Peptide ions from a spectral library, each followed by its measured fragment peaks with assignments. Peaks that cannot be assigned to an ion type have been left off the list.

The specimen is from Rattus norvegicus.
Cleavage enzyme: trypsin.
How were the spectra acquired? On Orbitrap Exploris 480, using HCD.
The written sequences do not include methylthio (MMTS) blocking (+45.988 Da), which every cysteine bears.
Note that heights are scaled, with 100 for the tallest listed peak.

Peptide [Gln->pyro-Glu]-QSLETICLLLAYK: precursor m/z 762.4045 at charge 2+
```
129.102 Th / 36 = y1-H2O
130.087 Th / 16 = y1-NH3
136.076 Th / 100 = imm Y
147.113 Th / 44 = y1
294.145 Th / 19 = b3-H2O
310.177 Th / 28 = y2
312.154 Th / 27 = b3
381.212 Th / 38 = y3
441.200 Th / 18 = b4
494.297 Th / 32 = y4
524.233 Th / 47 = b5-H2O
542.245 Th / 26 = b5
607.384 Th / 12 = y5
637.318 Th / 26 = b6-H2O
720.473 Th / 14 = y6
804.339 Th / 15 = b7
869.463 Th / 100 = y7
982.544 Th / 43 = y8
1083.601 Th / 50 = y9
1143.576 Th / 22 = b10
```
Match confidence: highly likely

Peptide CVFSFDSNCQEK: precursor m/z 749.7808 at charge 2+
```
120.081 Th / 100 = imm F
129.102 Th / 22 = y1-H2O
147.113 Th / 23 = y1
221.077 Th / 94 = a2
249.072 Th / 48 = b2
754.283 Th / 26 = y6
869.309 Th / 40 = y7
1016.381 Th / 44 = y8
1103.409 Th / 57 = y9
1250.474 Th / 39 = y10
```
Match confidence: almost certain

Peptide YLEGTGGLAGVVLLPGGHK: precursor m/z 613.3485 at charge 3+
```
110.071 Th / 19 = imm H
129.102 Th / 15 = y1-H2O
130.087 Th / 5 = y1-NH3
136.076 Th / 76 = imm Y
147.113 Th / 11 = y1
183.149 Th / 11 = int LP-CO
185.165 Th / 7 = int VL-CO
199.180 Th / 15 = int LL-CO
211.144 Th / 10 = int LP
213.160 Th / 8 = int VL
227.175 Th / 11 = int LL
228.135 Th / 5 = int GGL
243.134 Th / 5 = int LE
248.138 Th / 5 = y5(2+)
249.160 Th / 66 = a2
277.154 Th / 18 = b2
284.172 Th / 4 = y2
349.161 Th / 11 = int PGGH
398.217 Th / 5 = y4
495.267 Th / 100 = y5
608.352 Th / 29 = y6
721.437 Th / 36 = y7
791.402 Th / 5 = b8
820.504 Th / 32 = y8
901.444 Th / 12 = b10-H2O
919.462 Th / 9 = b10
976.598 Th / 23 = y10
1000.513 Th / 14 = b11-H2O
1018.517 Th / 7 = b11
1047.631 Th / 18 = y11
```
Match confidence: almost certain

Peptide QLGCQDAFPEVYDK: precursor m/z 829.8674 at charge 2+
```
120.081 Th / 47 = imm F
129.102 Th / 100 = y1-H2O
130.087 Th / 10 = y1-NH3
136.076 Th / 15 = imm Y
147.113 Th / 21 = y1
214.155 Th / 43 = a2
225.124 Th / 8 = b2-NH3
242.151 Th / 21 = b2
262.140 Th / 16 = y2
326.172 Th / 10 = int PEV
425.203 Th / 34 = y3
431.144 Th / 8 = b4-NH3
524.272 Th / 13 = y4
559.207 Th / 9 = b5-NH3
674.229 Th / 27 = b6-NH3
745.261 Th / 14 = b7-NH3
750.366 Th / 98 = y6
820.856 Th / 59 = p-H2O(2+)
891.345 Th / 11 = b8-H2O
897.436 Th / 29 = y7
968.474 Th / 25 = y8
1083.503 Th / 32 = y9
1211.564 Th / 11 = y10
1360.565 Th / 8 = y11
1417.578 Th / 34 = y12
```
Match confidence: almost certain